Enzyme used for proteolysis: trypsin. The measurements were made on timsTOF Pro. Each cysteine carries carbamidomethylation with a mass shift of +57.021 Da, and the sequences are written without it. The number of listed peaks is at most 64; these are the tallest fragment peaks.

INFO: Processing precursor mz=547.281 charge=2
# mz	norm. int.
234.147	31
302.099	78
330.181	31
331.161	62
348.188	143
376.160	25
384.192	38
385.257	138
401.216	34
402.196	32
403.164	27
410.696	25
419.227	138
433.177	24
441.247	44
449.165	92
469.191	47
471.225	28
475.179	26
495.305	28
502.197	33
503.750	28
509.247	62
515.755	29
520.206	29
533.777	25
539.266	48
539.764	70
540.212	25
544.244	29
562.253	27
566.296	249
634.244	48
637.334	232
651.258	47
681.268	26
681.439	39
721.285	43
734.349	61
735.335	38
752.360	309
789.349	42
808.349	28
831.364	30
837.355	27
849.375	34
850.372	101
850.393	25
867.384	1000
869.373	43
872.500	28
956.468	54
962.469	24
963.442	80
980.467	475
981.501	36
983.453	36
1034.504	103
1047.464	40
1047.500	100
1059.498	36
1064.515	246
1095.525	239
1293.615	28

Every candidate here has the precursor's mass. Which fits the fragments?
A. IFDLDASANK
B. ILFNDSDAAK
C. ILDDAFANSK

C. Matching b and y ions: 2 for A, 2 for B and 8 for C.

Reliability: high, 99%
Matched peaks:
y2	234.15
internal-DDA	302.10
y3-H2O	330.18
y3-NH3	331.16
y3	348.19
y4-H2O	401.22
y4-NH3	402.20
y4	419.23
internal-DDAF	449.17
y5	566.30
y6	637.33
y7-H2O	734.35
y7-NH3	735.34
y7	752.36
y8-H2O	849.38
y8-NH3	850.37
y8	867.38
y9-H2O	962.47
y9-NH3	963.44
y9	980.47